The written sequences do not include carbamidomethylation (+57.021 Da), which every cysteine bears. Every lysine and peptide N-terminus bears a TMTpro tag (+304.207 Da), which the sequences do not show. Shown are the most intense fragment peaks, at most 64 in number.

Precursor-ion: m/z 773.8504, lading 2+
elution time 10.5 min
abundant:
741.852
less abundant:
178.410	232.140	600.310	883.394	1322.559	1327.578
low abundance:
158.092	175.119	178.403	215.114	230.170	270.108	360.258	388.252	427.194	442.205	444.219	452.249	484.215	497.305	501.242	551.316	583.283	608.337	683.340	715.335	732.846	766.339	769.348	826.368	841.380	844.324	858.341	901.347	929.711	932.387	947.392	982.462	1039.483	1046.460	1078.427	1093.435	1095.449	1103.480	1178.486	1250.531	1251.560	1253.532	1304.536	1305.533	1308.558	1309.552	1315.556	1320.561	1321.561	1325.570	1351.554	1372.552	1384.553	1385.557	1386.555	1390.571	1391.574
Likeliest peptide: M[+15.9949]YGCDVGPDGR (confidence 0.99)
Molecular formula: C57[13C]7H100N16[15N]2O22S2 | Calculated monoisotopic mass: 1545.6877 Da | Precursor error: -0.9 ppm | Backbone bonds with an ion: 8 of 10 | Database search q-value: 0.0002 | Source protein: HLA class I histocompatibility antigen, B alpha chain (HLA-B, P01889) | Position in protein: 122-132 | Taxon: Homo sapiens | Order not fixed by the main ion series: G3-C4, P8-D9
Interpreted peaks:
m/z 741.852: p-CH4SO++
m/z 232.140: y2
m/z 600.310: y6
m/z 883.394: b5-CH4SO
m/z 1251.560: b9-CH4SO
m/z 947.392: b5
m/z 1095.449: y10
m/z 982.462: b6-CH4SO
m/z 501.242: y5
m/z 932.387: y9
m/z 484.215: y5-NH3
m/z 1039.483: b7-CH4SO
m/z 175.119: y1
m/z 858.341: y8-NH3
m/z 452.249: b1
m/z 1315.556: b9
m/z 1046.460: b6
m/z 427.194: y4-NH3
m/z 551.316: b2-CH4SO
m/z 158.092: y1-NH3
m/z 1078.427: y10-NH3
m/z 715.335: y7
m/z 583.283: y6-NH3
m/z 1103.480: b7
m/z 270.108: internal GPD
m/z 444.219: y4
m/z 608.337: b3-CH4SO
m/z 215.114: y2-NH3

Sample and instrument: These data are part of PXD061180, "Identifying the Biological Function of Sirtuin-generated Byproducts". Sample: Homo sapiens. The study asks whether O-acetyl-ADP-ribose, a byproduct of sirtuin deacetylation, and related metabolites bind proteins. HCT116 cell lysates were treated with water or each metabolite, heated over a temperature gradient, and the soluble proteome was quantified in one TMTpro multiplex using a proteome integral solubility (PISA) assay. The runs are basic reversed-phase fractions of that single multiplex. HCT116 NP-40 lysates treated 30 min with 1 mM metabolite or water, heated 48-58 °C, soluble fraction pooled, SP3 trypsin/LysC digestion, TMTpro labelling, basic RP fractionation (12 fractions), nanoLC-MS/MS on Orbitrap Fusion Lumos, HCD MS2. Digestion was done with trypsin. For these measurements the instrument was Orbitrap Fusion Lumos and fragmentation was done by HCD.